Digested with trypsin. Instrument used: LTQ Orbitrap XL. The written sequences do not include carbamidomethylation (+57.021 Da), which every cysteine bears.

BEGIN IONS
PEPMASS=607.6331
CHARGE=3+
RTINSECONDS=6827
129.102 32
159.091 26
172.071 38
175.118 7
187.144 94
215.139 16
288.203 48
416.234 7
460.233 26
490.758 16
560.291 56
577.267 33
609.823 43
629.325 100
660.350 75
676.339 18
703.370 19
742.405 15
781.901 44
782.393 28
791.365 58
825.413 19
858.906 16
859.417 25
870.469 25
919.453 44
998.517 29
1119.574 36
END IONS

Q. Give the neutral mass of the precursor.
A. With 1.00728 as the proton mass, (m/z − 1.00728) × 3 = 1819.877 Da.

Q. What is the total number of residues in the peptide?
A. Its length is 18 residues.

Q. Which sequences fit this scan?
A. NGSGWTVSIKDVNSGGSR - near certain

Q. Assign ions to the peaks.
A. 175.118 [y1+] | 577.267 [y6+] | 676.339 [y7+] | 791.365 [y8+] | 919.453 [y9+] | 460.233 [y9++] | 1119.574 [y11+] | 560.291 [y11++] | 609.823 [y12++] | 660.350 [y13++] | 781.901 [y15++] | 825.413 [y16++] | 172.071 [b2+] | 159.091 [immonium W]

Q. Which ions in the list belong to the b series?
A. b2.